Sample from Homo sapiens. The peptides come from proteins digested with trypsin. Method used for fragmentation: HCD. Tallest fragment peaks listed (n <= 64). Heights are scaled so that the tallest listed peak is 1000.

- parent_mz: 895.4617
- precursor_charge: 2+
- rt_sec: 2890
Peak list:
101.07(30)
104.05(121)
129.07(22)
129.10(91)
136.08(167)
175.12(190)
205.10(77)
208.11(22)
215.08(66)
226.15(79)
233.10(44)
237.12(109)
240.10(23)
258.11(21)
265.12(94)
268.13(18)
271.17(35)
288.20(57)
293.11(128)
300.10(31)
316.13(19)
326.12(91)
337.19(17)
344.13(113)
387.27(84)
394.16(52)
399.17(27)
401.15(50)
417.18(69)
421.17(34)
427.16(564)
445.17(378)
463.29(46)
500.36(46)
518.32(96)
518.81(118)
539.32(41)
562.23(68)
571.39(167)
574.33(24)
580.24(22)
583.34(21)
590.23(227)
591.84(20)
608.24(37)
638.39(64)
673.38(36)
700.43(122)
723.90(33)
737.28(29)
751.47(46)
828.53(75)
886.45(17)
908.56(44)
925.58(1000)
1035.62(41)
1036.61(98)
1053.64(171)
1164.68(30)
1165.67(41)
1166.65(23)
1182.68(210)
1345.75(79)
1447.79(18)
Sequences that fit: {"[Gln->pyro-Glu]-QTMTYEQPKEAIVIR": 0.99}
Theoretical neutral mass: 1788.9080 Da
Precursor mass error: +0.5 ppm
Bond coverage: 12 of 14
Protein: Multimerin-1 (MMRN1, Q13201)
Location: 661-675
Taxon: Homo sapiens
Measured neutral mass: 1788.909 Da
What each peak is: 101.07 -> immonium Q | 104.05 -> immonium M | 136.08 -> immonium Y | 175.12 -> y1 | 205.10 -> internal TM-CO | 215.08 -> internal TM-H2O | 226.15 -> internal PK | 233.10 -> internal TM | 237.12 -> internal TY-CO | 240.10 -> internal EQ-H2O | 258.11 -> internal EQ | 265.12 -> internal TY | 271.17 -> y2-NH3 | 288.20 -> y2 | 293.11 -> internal YE | 316.13 -> a3 | 326.12 -> b3-H2O | 344.13 -> b3 | 387.27 -> y3 | 394.16 -> internal TYE | 417.18 -> a4 | 421.17 -> internal YEQ | 427.16 -> b4-H2O | 445.17 -> b4 | 463.29 -> y8++ | 500.36 -> y4 | 518.32 -> y9-H2O++ | 518.81 -> y9-NH3++ | 539.32 -> internal PKEAI | 571.39 -> y5 | 580.24 -> a5 | 590.23 -> b5-H2O | 591.84 -> y10++ | 608.24 -> b5 | 638.39 -> internal PKEAIV | 673.38 -> y11++ | 700.43 -> y6 | 723.90 -> y12++ | 737.28 -> b6 | 828.53 -> y7 | 886.45 -> precursor-H2O++ | 908.56 -> y8-NH3 | 925.58 -> y8 | 1035.62 -> y9-H2O | 1036.61 -> y9-NH3 | 1053.64 -> y9 | 1164.68 -> y10-H2O | 1182.68 -> y10 | 1345.75 -> y11